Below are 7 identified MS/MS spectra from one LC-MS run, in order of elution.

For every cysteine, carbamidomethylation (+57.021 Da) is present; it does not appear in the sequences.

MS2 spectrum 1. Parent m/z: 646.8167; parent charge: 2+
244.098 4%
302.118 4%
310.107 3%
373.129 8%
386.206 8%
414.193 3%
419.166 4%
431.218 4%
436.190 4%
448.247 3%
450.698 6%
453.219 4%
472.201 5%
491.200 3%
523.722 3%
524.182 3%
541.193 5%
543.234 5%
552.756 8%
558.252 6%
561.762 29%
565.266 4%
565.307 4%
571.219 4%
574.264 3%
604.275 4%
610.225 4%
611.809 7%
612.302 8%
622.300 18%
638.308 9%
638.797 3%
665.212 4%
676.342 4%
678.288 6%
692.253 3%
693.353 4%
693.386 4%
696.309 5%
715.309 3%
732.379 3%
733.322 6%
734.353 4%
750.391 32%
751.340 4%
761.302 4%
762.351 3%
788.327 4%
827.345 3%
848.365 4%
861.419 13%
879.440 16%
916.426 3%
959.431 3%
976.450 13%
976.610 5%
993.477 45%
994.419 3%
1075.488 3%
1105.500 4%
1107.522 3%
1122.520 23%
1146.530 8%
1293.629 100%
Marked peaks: 993.477 y8 | 750.391 y6 | 561.762 y9^2+ | 1122.520 y9 | 879.440 y7 | 861.419 y7-H2O | 976.450 y8-NH3 | 638.308 precursor-NH3^2+ | 1146.530 b10 | 552.756 y9-H2O^2+ | 386.206 a4 | 543.234 b5 | 472.201 int(VENE) | 431.218 y7-H2O^2+ | 1105.500 y9-NH3 | 676.342 y5-NH3 | 565.307 y4 | 414.193 b4 | 732.379 y6-H2O
Best candidate: AVENEGQRFDK (99%)
Molecular formula: C54H85N17O20
Precursor mass error: +2.4 ppm
Protein: Uncharacterized protein C1393.12 (SPCC1393.12, O94724)
Protein's organism: Schizosaccharomyces pombe
Observed mass: 1291.619 Da
Order not fixed by the main ion series: A1-V2, G6-Q7, R8-D10

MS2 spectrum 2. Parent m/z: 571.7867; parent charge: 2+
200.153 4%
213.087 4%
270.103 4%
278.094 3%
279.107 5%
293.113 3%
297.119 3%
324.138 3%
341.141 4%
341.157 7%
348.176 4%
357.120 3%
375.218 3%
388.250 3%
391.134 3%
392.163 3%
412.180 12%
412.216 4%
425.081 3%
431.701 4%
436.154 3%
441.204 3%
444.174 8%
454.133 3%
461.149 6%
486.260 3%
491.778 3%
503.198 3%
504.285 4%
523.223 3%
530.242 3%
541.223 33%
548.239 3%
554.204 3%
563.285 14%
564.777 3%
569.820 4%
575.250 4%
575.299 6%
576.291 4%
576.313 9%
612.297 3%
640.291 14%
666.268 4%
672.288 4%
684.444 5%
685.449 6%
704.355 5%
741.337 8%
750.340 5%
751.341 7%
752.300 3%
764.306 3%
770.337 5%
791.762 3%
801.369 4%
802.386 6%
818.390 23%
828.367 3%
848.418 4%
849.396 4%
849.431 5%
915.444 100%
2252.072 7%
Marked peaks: 915.444 y8 | 541.223 int(PNEAE) | 818.390 y7 | 640.291 int(PNEAEV) | 563.285 precursor-NH3^2+ | 412.180 int(PNEA) | 444.174 int(NEAE) | 575.299 y5 | 750.340 b7-H2O | 704.355 y6 | 801.369 y7-NH3 | 849.396 b8-H2O | 375.218 y3 | 486.260 y4-H2O
Best candidate: QVPNEAEVEK (99%)
Molecular formula: C48H79N13O19
Precursor mass error: -2.3 ppm
Protein: Signal recognition particle receptor subunit alpha homolog (srp101, O43032)
Protein's organism: Schizosaccharomyces pombe
Observed mass: 1141.559 Da
Order not fixed by the main ion series: Q1-V2, A6-E7, V8-K10

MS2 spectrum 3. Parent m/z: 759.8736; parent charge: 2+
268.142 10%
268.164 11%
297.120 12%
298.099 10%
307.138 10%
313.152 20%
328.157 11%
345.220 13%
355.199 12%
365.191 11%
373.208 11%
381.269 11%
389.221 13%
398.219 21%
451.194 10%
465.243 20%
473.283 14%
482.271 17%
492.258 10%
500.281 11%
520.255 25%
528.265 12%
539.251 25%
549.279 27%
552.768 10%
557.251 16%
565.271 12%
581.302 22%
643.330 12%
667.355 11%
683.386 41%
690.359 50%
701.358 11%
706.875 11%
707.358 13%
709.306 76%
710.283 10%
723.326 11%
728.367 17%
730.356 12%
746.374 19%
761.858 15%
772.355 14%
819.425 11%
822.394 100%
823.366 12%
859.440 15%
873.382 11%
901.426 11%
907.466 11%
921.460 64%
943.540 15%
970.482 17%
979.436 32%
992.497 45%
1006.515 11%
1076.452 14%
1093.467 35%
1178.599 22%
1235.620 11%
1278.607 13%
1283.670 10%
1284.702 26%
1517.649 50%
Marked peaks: 690.359 y6 | 1093.467 y9 | 979.436 y8 | 520.255 y4 | 1076.452 y9-NH3 | 307.138 y2
Best candidate: GALALNCEVANVCK (90%)
Molecular formula: C62H107N19O21S2
Precursor mass error: -0.3 ppm
Protein: Glutamyl-tRNA(Gln) amidotransferase subunit B, mitochondrial (SPAC343.13, Q9UT77)
Protein's organism: Schizosaccharomyces pombe
Observed mass: 1517.733 Da
Order not fixed by the main ion series: G1-L5, C7-E8, V9-A10, N11-V12, C13-K14

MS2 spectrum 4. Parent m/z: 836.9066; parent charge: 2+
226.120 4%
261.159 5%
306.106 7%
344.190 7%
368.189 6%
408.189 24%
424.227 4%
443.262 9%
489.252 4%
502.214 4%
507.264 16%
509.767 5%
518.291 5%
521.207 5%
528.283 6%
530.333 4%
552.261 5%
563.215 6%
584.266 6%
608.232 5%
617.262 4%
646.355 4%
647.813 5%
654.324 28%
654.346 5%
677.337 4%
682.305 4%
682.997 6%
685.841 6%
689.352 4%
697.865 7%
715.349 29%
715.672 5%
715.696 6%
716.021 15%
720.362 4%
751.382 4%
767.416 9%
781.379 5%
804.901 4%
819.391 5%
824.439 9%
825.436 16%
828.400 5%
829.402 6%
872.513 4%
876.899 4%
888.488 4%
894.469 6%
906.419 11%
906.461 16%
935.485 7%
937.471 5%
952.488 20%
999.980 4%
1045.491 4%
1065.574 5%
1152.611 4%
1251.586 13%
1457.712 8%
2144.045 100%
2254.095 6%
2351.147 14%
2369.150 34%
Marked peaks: 654.324 y5 | 408.189 y3 | 952.488 y8 | 507.264 y4 | 767.416 y6 | 824.439 y7 | 443.262 y4-CH4SO | 1457.712 y13 | 685.841 y12^2+ | 261.159 y2 | 521.207 b5 | 1065.574 y9 | 608.232 b6 | 828.400 precursor-NH3^2+ | 804.901 precursor-CH4SO^2+ | 720.362 y13-H2O^2+ | 1152.611 y10 | 677.337 y12-NH3^2+ | 489.252 y4-H2O | 888.488 y8-CH4SO
Best candidate: NTSM(+15.99)ASLQGLFVM(+15.99)NK (99%)
Molecular formula: C70H117N19O24S2
Precursor mass error: +1.6 ppm
Protein: Probable mitochondrial chaperone bcs1 (SPAC644.07, Q9P6Q3)
Protein's organism: Schizosaccharomyces pombe
Observed mass: 1671.799 Da
Order not fixed by the main ion series: N1-T2, M4-A5, N14-K15

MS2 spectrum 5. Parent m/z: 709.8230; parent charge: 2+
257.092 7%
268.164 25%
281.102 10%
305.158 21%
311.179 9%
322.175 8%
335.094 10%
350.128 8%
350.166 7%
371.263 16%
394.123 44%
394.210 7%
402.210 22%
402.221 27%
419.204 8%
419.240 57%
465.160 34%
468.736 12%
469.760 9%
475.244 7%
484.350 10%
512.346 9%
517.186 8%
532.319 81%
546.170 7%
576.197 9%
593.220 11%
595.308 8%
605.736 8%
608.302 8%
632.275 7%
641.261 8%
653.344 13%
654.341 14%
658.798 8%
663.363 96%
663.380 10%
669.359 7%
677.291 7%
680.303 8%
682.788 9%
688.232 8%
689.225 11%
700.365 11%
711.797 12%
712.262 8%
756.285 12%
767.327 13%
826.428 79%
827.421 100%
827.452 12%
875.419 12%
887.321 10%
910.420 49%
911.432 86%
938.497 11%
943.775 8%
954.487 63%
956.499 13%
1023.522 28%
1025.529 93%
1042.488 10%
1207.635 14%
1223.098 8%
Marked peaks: 663.363 y5 | 1025.529 y8 | 532.319 y4 | 826.428 y6 | 954.487 y7 | 419.240 y3 | 394.123 b3 | 465.160 b4 | 402.210 y3-NH3 | 305.158 y2-NH3 | 756.285 b6 | 593.220 b5 | 887.321 b7 | 576.197 b5-NH3
Best candidate: DDYAQYMIPFR (99%)
Molecular formula: C65H91N15O19S
Precursor mass error: -1.5 ppm
Protein: C-22 sterol desaturase ERG5 (erg5, O13820)
Protein's organism: Schizosaccharomyces pombe
Observed mass: 1417.631 Da
Order not fixed by the main ion series: D1-Y3, P9-R11

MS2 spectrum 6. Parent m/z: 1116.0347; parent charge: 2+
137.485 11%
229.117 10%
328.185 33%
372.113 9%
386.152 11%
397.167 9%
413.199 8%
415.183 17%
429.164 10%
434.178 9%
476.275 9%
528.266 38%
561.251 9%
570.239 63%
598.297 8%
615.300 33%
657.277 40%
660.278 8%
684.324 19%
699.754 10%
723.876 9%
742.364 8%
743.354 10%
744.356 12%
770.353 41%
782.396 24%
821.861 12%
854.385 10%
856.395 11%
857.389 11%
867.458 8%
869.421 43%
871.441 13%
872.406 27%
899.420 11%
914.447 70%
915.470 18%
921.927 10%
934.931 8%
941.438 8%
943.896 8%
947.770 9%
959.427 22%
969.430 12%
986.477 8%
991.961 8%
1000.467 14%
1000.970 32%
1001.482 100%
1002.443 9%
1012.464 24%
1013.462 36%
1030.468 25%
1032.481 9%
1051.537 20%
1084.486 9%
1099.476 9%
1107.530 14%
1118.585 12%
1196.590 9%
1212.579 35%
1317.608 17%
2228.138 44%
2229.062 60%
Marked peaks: 1001.482 y9 | 914.447 y8 | 570.239 int(PEDID) | 528.266 b5 | 1212.579 b12-H2O | 615.300 b6 | 328.185 y3-NH3 | 872.406 b8 | 1030.468 b10 | 1012.464 b10-H2O | 959.427 b9 | 415.183 b4 | 1317.608 b13 | 1107.530 precursor-NH3^2+ | 743.354 b7 | 854.385 b8-H2O | 429.164 int(SPED) | 229.117 int(DI) | 1099.476 b11-H2O | 397.167 b4-H2O
Best candidate: GDIEISQESASISPEDIDIVN (90%)
Molecular formula: C93H151N23O40
Precursor mass error: +2.7 ppm
Protein: Triacylglycerol lipase ptl2 (ptl2, O14115)
Protein's organism: Schizosaccharomyces pombe
Observed mass: 2230.055 Da
Order not fixed by the main ion series: G1-E4, S11-I12, P14-N21

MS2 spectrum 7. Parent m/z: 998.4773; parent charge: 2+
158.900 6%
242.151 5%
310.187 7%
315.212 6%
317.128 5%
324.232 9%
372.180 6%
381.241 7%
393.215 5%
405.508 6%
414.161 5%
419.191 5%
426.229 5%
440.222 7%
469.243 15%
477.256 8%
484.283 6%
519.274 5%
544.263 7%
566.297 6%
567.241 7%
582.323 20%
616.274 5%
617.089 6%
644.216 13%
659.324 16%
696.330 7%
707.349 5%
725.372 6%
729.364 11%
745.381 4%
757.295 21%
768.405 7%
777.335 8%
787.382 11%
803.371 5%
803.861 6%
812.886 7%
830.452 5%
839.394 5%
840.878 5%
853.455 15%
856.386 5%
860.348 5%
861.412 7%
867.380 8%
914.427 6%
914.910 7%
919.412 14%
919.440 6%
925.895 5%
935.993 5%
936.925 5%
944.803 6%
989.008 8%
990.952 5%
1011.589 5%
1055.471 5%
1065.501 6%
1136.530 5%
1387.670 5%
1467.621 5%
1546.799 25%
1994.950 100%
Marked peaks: 582.323 b6 | 659.324 y5 | 469.243 b5 | 787.382 y7 | 812.886 y14^2+ | 1065.501 y9 | 914.427 b9-NH3 | 1136.530 y10 | 745.381 b7
Best candidate: LSGNPIYDAFMGACLNPR (90%)
Molecular formula: C87H134N24O26S2
Precursor mass error: +2.9 ppm
Protein: Delta(24(24(1)))-sterol reductase (sts1, P36209)
Protein's organism: Schizosaccharomyces pombe
Observed mass: 1994.940 Da
Order not fixed by the main ion series: L1-N4, F10-M11, G12-A13, C14-R18

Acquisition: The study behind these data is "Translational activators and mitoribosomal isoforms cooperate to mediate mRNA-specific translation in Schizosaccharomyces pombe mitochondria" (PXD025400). The biological source of the sample is Schizosaccharomyces pombe 927. Sample details: material: mitochondria; extract: anti-cMyc immunoprecipitate. Digest: trypsin. The data come from timsTOF Pro.